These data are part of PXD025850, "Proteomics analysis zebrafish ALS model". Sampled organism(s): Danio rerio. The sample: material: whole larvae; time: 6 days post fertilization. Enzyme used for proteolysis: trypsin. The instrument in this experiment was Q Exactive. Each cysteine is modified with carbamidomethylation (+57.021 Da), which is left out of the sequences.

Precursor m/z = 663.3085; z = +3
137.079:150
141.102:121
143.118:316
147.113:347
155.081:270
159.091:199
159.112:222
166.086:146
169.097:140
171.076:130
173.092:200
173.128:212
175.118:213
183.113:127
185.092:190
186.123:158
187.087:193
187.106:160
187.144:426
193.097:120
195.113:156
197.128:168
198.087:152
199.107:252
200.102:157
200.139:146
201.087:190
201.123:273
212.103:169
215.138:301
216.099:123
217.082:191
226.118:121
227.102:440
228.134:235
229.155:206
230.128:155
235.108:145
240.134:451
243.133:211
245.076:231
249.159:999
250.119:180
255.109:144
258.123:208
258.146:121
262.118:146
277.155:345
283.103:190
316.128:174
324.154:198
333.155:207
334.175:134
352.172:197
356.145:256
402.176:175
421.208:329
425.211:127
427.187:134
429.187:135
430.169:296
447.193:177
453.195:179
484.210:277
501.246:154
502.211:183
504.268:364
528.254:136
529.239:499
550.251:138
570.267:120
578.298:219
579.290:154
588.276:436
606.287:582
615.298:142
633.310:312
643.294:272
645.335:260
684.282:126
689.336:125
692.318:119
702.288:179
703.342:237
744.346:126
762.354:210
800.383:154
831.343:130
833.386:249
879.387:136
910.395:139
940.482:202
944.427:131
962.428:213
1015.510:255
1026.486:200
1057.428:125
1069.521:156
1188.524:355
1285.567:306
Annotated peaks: GSA-H2O internal = 198.09; GGP internal = 212.10; GSA internal = 216.10; y2-H2O = 243.13; a2 = 249.16; b2 = 277.16; PPE internal = 324.15; b3 = 334.18; PEE internal = 356.15; b4 = 421.21; PPEE internal = 453.20; EEKD internal = 502.21; y4 = 504.27; PPPEE internal = 550.25; b7-H2O = 588.28; b7 = 606.29; y5-H2O = 615.30; y5 = 633.31; y11++ = 643.29; b8 = 703.34; y6-H2O = 744.35; y6 = 762.35; b9 = 800.38; y7 = 833.39; y8-H2O = 944.43; y8 = 962.43; b11 = 1026.49; y10 = 1188.52; y11 = 1285.57
Match: LYGSAGGPPPEEAEEKDEL, 99%
Molecular formula: C86H130N20O34; Precursor error: -1.1 ppm; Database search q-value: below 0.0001; Species: Danio rerio; Observed mass: 1986.904 Da; Residues whose order the peaks leave open: L1-Y2, A5-G7, P10-E11, K16-L19